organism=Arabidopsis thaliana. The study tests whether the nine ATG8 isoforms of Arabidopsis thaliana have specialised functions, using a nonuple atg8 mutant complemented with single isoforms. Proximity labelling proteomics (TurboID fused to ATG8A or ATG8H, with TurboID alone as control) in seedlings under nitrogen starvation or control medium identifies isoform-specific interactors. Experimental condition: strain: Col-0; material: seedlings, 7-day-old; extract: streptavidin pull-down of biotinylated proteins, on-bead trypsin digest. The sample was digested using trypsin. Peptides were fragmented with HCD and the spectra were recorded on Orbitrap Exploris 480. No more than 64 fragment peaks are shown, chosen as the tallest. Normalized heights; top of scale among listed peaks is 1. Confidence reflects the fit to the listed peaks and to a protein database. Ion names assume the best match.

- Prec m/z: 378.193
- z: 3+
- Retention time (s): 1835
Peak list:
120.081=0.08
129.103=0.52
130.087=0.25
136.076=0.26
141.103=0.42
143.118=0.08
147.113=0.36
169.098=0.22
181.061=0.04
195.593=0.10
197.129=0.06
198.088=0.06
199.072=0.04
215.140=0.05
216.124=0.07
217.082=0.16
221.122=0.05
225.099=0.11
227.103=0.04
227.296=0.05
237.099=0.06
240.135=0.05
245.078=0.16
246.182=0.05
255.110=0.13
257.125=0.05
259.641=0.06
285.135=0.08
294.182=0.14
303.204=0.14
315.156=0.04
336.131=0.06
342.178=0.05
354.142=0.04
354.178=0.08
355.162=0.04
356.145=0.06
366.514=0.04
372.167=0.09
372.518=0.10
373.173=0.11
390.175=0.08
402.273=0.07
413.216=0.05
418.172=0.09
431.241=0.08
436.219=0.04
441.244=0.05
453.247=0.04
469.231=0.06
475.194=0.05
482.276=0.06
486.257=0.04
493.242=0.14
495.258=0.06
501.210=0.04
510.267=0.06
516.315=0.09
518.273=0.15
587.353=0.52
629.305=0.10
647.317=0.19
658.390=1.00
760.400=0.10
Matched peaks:
147.113 y1 +K
294.182 y2 +F
431.241 y3 +H
216.124 y3^2
518.273 y4 +S
259.641 y4^2
647.317 y5 +E
760.400 y6 +I
373.173 b3 +KDE
486.257 b4 +I
129.103 y1-H2O
130.087 y1-NH3
629.305 y5-H2O
315.156 y5-H2O^2
436.219 y7-H2O^2
227.103 b2-NH3
355.162 b3-H2O
356.145 b3-NH3
469.231 b4-NH3
372.518 precursor-NH3^3
336.131 int(ESH-H2O)
354.142 int(ESH)
372.167 int(SHF)
501.210 int(ESHF)
120.081 imm(F)
Best candidate: KDEIESHFK (confidence 99%)
Modified residues: none
Formula: C50H77N13O17
Monoisotopic mass: 1131.5560 Da
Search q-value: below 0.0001
Measured neutral mass: 1131.557 Da
Order not shown by the fragments: K1-E3